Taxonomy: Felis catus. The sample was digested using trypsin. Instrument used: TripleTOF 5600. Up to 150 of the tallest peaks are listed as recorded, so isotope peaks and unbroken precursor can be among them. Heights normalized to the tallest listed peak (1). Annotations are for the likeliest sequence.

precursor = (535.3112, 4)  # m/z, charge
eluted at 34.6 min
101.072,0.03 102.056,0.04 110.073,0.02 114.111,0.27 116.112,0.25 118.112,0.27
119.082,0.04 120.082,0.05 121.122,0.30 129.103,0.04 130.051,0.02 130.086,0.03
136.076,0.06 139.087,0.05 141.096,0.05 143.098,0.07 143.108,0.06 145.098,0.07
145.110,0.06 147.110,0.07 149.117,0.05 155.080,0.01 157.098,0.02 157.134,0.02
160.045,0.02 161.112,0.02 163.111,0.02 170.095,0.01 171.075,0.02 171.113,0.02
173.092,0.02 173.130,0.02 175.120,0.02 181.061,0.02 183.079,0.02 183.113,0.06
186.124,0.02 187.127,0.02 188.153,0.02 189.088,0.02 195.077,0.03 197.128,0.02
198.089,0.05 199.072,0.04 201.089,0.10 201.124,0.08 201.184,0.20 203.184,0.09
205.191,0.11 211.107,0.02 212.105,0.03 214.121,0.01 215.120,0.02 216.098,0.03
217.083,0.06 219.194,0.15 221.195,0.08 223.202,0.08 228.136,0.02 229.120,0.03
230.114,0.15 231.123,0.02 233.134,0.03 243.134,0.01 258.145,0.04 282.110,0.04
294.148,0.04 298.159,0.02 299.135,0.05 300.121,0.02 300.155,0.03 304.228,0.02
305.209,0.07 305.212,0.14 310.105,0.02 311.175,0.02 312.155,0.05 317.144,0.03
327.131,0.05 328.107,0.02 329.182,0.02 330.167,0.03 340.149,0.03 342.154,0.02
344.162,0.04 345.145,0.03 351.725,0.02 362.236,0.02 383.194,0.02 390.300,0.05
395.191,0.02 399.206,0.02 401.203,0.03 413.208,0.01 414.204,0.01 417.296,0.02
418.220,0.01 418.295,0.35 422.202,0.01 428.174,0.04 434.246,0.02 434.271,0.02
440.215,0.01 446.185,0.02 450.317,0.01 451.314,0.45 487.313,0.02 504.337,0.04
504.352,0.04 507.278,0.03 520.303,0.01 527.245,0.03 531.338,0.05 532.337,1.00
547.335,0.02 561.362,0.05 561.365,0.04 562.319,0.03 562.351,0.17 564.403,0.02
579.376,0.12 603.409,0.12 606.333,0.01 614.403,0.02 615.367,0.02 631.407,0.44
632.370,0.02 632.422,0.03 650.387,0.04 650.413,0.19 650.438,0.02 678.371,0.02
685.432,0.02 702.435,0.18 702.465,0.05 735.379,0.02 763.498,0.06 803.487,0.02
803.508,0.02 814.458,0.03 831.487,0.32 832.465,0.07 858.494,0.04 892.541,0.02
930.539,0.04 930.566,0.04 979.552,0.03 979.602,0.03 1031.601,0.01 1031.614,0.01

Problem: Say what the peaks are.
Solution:
mz,ion
451.314,y1 +K[iTRAQ8plex]
579.376,y2 +Q
650.413,y3 +A
763.498,y4 +I
892.541,y5 +E
418.295,b1 +[iTRAQ8plex]-L
532.337,b2 +N
631.407,b3 +V
702.435,b4 +A
831.487,b5 +E
930.566,b6 +V
1031.601,b7 +T
561.365,y2-H2O
562.351,y2-NH3
814.458,b5-NH3
390.300,a1
504.352,a2
603.409,a3
803.487,a5
171.113,int VA
173.130,int VT-CO
183.113,int VT-H2O
189.088,int SE-CO
198.089,int QS-H2O
199.072,int SE-H2O
201.124,int VT
211.107,int EV-H2O
216.098,int QS
217.083,int SE
229.120,int EV
230.114,int TQ
243.134,int EI
299.135,int TQS-H2O
300.155,int VAE
312.155,int EVT-H2O
317.144,int TQS
329.182,int VTQ
330.167,int EVT
401.203,int AEVT
446.185,int TQSE
101.072,Imm-Q
102.056,Imm-E
305.212,cleaved tag
114.111,reporter
116.112,reporter
118.112,reporter
121.122,reporter

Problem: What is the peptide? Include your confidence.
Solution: [iTRAQ8plex]-LNVAEVTQSEIAQK[iTRAQ8plex]
Probability correct: 0.99

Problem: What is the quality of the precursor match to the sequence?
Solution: Since the calculated m/z is 535.3124, the error works out to -2.2 ppm.